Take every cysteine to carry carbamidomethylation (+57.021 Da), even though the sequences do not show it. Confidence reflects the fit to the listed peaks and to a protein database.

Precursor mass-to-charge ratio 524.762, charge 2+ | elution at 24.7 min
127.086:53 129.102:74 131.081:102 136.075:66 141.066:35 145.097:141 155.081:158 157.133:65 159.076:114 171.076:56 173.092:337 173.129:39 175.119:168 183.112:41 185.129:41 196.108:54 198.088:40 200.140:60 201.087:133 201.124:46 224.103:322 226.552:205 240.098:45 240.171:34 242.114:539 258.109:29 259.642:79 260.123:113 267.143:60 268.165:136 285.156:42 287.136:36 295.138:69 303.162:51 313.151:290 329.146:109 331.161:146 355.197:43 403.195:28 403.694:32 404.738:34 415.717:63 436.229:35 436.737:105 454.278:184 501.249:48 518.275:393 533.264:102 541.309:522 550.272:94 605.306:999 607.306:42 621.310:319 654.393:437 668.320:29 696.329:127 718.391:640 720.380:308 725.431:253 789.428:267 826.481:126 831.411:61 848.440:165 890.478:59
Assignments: y1 +R (175.119) | y3 +FN (436.229) | y4 +N (550.272) | y5 +A (621.310) | y6 +V (720.380) | y7 +Q (848.440) | b2 +AE (201.087) | b3 +Q (329.146) | y7-NH3 (831.411) | a2 (173.092)
ID: AEQVANFNR
Chance of being right: 0.99
Calculated monoisotopic mass: 1047.5098 Da
Intensity explained: 18%
Bonds covered: 6 of 8
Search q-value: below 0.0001
From protein: Monosaccharide ABC transporter substrate-binding protein, CUT2 family (Ferpe_0154, H9U9W4)
Taxon: Fervidobacterium pennivorans
Precursor neutral mass: 1047.509 Da
Peptide ends: one end was not made by the enzyme
Order not shown by the fragments: A1-E2, F7-N8

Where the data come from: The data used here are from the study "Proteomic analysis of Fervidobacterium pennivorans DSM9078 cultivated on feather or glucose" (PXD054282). The sample was sourced from Fervidobacterium pennivorans DSM 9078. Conditions of this sample: strain: DSM 9078; genome: CP003260. Digestion of the proteins employed trypsin. Instrument used: Orbitrap Exploris 480.